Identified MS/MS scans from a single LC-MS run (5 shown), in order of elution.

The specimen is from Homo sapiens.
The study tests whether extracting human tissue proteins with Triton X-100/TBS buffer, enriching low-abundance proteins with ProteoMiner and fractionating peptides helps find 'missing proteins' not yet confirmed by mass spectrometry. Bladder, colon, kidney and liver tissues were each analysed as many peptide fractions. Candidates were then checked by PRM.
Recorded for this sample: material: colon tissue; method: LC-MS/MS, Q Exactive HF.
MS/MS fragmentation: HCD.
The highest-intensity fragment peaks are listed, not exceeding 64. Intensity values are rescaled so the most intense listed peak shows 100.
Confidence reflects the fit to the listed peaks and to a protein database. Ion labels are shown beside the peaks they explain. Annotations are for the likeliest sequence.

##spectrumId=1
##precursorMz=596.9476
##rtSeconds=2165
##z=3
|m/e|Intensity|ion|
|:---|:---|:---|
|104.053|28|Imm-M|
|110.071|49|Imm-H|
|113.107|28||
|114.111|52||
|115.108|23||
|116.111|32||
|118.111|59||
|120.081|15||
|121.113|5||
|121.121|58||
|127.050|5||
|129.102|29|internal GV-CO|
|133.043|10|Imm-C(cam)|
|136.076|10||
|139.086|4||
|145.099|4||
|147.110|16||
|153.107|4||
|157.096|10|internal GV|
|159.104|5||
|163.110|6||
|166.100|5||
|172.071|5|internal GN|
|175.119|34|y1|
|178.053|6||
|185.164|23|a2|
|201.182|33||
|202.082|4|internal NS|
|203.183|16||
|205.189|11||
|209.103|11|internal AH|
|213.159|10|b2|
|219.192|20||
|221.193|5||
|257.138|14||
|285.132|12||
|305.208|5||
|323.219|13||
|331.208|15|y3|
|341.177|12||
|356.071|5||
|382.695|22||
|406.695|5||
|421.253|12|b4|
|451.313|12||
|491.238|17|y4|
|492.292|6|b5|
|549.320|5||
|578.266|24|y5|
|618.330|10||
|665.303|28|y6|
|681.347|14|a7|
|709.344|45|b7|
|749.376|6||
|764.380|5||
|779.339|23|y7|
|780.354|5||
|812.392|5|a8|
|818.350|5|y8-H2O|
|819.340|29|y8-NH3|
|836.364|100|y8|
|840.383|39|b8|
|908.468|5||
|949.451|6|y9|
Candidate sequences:
1. LVAHAGC(+57.02)MIGNSSC(+57.02)GVR, 99%

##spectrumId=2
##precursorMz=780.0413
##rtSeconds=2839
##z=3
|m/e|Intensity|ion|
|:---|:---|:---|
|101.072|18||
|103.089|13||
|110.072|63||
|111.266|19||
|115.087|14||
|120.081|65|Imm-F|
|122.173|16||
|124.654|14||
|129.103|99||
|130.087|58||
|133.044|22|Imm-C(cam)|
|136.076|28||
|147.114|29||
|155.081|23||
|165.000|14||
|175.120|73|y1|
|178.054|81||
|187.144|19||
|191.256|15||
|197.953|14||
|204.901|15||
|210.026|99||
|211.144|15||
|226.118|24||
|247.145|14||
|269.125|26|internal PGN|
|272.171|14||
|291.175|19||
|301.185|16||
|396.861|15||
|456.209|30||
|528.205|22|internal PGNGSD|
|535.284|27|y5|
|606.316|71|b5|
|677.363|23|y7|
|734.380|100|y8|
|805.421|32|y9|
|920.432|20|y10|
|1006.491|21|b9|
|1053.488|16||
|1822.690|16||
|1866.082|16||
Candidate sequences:
1. KIGC(+57.02)FALSEPGNGSDAGAASTTAR, 90%

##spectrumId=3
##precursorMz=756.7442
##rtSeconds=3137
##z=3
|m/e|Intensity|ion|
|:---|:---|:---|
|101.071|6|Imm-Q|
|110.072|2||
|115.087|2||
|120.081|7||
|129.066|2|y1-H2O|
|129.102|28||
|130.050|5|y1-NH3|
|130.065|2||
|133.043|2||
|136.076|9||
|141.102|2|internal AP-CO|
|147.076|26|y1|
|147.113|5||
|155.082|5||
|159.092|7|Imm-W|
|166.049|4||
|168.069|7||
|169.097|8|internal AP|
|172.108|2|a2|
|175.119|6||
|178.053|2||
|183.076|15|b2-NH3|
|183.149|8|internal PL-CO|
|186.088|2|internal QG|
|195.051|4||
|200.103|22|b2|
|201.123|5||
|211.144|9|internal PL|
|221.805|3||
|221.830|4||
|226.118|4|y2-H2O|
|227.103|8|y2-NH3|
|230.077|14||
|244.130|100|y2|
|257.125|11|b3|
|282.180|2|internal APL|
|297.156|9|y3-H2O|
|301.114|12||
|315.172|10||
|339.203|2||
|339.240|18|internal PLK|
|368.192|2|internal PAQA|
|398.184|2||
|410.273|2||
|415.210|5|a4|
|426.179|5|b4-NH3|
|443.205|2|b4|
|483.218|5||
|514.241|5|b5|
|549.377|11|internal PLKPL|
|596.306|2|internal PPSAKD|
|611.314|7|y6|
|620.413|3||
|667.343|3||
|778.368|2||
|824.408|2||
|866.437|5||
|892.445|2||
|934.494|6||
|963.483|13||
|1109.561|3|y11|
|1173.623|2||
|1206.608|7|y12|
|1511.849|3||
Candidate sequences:
1. AQGWAPLKPLPPSAKDPAQAPQ, 90%

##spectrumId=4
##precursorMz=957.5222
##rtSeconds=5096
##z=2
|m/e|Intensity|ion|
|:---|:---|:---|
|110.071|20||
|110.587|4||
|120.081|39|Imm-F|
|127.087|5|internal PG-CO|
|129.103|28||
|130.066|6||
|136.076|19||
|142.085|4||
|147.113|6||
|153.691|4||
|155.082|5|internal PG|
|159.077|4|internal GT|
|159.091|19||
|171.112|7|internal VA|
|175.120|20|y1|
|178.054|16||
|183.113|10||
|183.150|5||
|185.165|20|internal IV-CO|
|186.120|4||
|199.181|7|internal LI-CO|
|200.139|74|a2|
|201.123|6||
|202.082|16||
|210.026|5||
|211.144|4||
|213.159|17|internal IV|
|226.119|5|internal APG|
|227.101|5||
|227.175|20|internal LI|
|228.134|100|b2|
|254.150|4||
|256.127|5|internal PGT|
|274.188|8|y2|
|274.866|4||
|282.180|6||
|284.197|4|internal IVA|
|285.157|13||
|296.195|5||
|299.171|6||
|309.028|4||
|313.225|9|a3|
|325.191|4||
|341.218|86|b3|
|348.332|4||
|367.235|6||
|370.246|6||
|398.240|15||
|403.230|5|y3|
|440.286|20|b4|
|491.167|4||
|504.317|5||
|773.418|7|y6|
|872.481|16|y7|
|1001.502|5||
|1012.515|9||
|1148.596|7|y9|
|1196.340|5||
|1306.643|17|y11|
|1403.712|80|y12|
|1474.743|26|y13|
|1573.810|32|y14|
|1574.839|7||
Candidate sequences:
1. NLIVAPGTFEVQIEEVR, 99%

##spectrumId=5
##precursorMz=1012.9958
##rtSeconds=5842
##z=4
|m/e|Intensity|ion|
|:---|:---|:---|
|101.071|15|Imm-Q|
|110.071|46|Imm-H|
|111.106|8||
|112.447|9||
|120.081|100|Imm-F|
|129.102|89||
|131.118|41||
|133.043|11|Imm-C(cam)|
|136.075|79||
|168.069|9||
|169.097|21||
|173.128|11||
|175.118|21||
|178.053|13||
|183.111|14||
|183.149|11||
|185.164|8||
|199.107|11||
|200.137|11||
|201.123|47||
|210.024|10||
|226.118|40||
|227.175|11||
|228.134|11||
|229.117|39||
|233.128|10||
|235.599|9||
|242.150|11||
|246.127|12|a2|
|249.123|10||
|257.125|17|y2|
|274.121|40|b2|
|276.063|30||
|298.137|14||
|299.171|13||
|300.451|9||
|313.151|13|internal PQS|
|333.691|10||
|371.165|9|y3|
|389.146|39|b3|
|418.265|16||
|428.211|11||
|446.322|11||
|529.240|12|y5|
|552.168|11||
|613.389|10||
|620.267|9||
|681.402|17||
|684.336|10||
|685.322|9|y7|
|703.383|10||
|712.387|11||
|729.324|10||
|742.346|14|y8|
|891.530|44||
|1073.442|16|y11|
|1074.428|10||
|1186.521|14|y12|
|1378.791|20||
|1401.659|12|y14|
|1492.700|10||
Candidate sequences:
1. IC(+57.02)DFENASKPQSIQESTGSIIEVLSKIDSEGGVSANHT as its M+1 isotope, 85%
2. something else, 15%